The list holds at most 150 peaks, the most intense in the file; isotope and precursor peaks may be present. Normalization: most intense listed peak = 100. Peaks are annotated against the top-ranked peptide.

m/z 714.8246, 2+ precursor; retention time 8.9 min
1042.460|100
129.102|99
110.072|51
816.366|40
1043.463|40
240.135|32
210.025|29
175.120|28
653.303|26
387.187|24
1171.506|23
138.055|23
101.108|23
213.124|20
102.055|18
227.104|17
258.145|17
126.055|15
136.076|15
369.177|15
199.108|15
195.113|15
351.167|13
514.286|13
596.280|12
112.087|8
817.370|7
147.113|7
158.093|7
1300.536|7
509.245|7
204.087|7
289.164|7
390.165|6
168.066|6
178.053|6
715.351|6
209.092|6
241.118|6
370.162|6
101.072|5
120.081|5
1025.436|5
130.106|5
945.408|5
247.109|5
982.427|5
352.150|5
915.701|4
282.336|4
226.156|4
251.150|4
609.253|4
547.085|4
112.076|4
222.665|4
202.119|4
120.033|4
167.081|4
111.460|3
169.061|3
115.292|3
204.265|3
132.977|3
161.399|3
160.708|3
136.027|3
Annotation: 175.120 y1 | 289.164 y3 | 509.245 y5 | 596.280 y6 | 653.303 y7 | 816.366 y8 | 945.408 y9 | 1042.460 y10 | 1171.506 y11 | 1300.536 y12 | 258.145 b2 | 387.187 b3 | 158.093 y1-NH3 | 1025.436 y10-NH3 | 240.135 b2-H2O | 241.118 b2-NH3 | 369.177 b3-H2O | 370.162 b3-NH3 | 101.108 a1 | 199.108 internal EP-CO | 209.092 internal EP-H2O | 227.104 internal EP | 390.165 internal PEY | 102.055 immonium E | 112.087 immonium R-NH3 | 136.076 immonium Y | 817.370 y8 M+1 | 1043.463 y10 M+1
Possible sequences:
* KEEPEYGSGYGGR (99%)
Formula: C61H89N17O23; Monoisotopic mass: 1427.6317 Da; Precursor error: +2.0 ppm; Explained intensity: 56%; Bonds covered: 10 of 12; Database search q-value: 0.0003; Source protein: Uncharacterized protein (GLYMA_13G061100, A0A0R0GW88); Protein's organism: Glycine max; Precursor neutral mass: 1427.635 Da; Order not shown by the fragments: G9-Y10

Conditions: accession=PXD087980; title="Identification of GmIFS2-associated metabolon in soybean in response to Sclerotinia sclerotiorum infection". The analysed material came from Glycine max. Stem protein extract; anti-GFP magnetic bead co-IP; on-bead trypsin digestion; HLB cleanup; Easy-nLC 1000 C18 nano-LC, 150 min gradient; Q Exactive top-10 DDA, m/z 300–2000. Experimental condition: strain: Williams 82; material: stem; genotype: GmIFS2-YFP transgenic; treatment: Sclerotinia sclerotiorum infection; extract: anti-GFP co-immunoprecipitation. The protein sample was treated with trypsin for digestion. Instrument: Q Exactive.